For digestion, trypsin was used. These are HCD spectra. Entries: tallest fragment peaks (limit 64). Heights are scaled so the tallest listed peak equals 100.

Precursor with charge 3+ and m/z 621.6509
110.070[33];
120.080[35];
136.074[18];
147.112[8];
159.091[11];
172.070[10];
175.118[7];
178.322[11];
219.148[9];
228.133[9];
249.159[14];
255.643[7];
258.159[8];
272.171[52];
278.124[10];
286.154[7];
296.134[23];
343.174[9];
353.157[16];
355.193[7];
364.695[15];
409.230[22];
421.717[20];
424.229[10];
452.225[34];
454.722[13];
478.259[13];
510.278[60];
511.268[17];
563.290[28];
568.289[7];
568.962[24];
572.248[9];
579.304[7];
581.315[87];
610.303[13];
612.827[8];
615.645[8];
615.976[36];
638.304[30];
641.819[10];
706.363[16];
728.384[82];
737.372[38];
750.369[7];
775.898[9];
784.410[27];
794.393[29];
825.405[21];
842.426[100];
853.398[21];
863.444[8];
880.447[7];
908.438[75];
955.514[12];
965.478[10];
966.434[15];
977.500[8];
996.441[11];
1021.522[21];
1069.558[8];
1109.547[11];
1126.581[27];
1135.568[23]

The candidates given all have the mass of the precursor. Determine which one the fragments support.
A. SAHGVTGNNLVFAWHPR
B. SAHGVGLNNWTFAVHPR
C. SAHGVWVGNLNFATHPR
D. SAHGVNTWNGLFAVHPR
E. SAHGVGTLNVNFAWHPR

Final answer: C, SAHGVWVGNLNFATHPR. Compare the matched b and y ions: 9 for A, 8 for B, 29 for C, 9 for D and 9 for E.

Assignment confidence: high
Fragment annotation:
y1 +R	175.118
y2 +P	272.171
y3 +H	409.230
y4 +T	510.278
y4++	255.643
y5 +A	581.315
y6 +F	728.384
y6++	364.695
y7 +N	842.426
y7++	421.717
y8 +L	955.514
y8++	478.259
y9 +N	1069.558
y10 +G	1126.581
y12++ +WV	706.363
y14++ +GV	784.410
y15+++ +H	568.962
b3 +SAH	296.134
b4 +G	353.157
b5 +V	452.225
b6 +W	638.304
b7 +V	737.372
b8 +G	794.393
b9 +N	908.438
b9++	454.722
b10 +L	1021.522
b10++	511.268
b11 +N	1135.568
b11++	568.289
b12++ +F	641.819
y7-NH3	825.405
y10-NH3	1109.547
y14-NH3++	775.898
b3-H2O	278.124
a5	424.229
a9	880.447
precursor-H2O+++	615.645
precursor-NH3+++	615.976
internal GN	172.070
internal NL	228.133
internal VW-CO	258.159
internal VW	286.154
internal GVW	343.174
H immonium	110.070
F immonium	120.080
W immonium	159.091